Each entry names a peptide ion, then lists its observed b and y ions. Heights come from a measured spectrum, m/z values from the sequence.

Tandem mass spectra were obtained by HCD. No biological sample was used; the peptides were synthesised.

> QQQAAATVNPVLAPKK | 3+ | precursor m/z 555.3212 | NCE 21
257.1244	13	b2+
372.2605	13	y3+
376.7551	53	y7++
433.7766	47	y8++
443.2976	20	y4+
483.3108	20	y9++
527.2573	7	b5+
533.8346	33	y10++
556.3817	27	y5+
569.3531	100	y11++
598.2944	13	b6+
604.8717	93	y12++
640.3903	73	y13++
655.4501	7	y6+
699.3420	27	b7+
704.4196	60	y14++
752.5029	87	y7+
798.4105	13	b8+
866.5458	40	y8+
912.4534	20	b9+

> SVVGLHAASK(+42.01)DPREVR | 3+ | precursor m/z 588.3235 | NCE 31
175.1190	2	y1+
187.1077	9	b2+
274.1874	7	y2+
286.1761	1	b3+
328.6956	100	y5++
343.1976	4	b4+
550.2964	5	y9++
585.8149	13	y10++
593.3406	3	b6+
654.3444	23	y11++
656.3839	9	y5+
664.3777	2	b7+
710.8864	4	y12++
739.3972	21	y13++
745.3915	2	b14++
788.9313	17	y14++
1107.5793	21	b11+

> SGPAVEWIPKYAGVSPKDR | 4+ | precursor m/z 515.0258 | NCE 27
145.0608	12	b2+
175.1190	5	y1+
242.1135	9	b3+
258.1505	6	y4++
301.6665	5	y5++
313.1506	7	b4+
379.7114	1	y7++
406.5594	24	y11+++
412.2191	3	b5+
444.2541	2	y12+++
496.7616	7	y9++
506.2805	11	y13+++
515.2936	100	y4+
541.2617	1	b6+
549.2947	21	y14+++
560.8091	4	y10++
582.3176	43	y15+++
602.3256	5	y5+
605.9966	42	y16+++
609.3355	49	y11++
614.8217	20	b11++
638.3475	42	y17+++
657.3547	5	y18+++
665.8775	6	y12++
727.3409	1	b7+
758.4155	2	y7+
758.9172	9	y13++
823.4385	7	y14++
829.4526	2	y8+
872.9727	3	y15++
908.4912	1	y16++
992.5160	2	y9+

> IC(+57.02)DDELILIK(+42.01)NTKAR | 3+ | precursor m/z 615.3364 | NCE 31
175.1190	7	y1+
246.1561	8	y2+
274.1220	17	b2+
374.2510	4	y3+
380.2272	7	y6++
389.1489	4	b3+
436.7693	15	y7++
475.2987	8	y4+
493.3113	27	y8++
504.1759	4	b4+
549.8533	23	y9++
589.3416	32	y5+
606.3953	13	y10++
633.2184	26	b5+
670.9166	8	y11++
728.4301	22	y12++
746.3026	22	b6+
759.4471	63	y6+
785.9436	58	y13++
859.3866	14	b7+
865.9589	95	y14++
872.5312	65	y7+
972.4706	5	b8+
985.6153	100	y8+
1098.6993	38	y9+
1211.7834	9	y10+